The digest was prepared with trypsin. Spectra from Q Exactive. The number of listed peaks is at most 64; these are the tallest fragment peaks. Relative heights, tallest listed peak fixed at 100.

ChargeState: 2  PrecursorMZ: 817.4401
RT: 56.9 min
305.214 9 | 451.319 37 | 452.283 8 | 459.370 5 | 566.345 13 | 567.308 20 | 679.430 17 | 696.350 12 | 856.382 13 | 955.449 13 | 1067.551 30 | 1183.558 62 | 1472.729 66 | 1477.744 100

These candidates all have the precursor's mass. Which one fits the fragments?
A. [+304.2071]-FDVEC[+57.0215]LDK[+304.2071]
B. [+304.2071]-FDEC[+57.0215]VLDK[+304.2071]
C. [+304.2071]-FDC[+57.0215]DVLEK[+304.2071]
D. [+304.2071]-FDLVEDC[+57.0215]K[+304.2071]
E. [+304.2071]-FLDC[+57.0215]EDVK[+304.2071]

Final answer: B, [+304.2071]-FDEC[+57.0215]VLDK[+304.2071]. b and y ions matched in the spectrum: 7 for A, 9 for B, 4 for C, 4 for D and 3 for E.

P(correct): 99%
What each peak is: 1183.558 (b7); 451.319 (y1); 567.308 (b2); 679.430 (y3); 955.449 (b5); 566.345 (y2); 856.382 (b4); 696.350 (b3); 305.214 (intact tag); 452.283 (b1)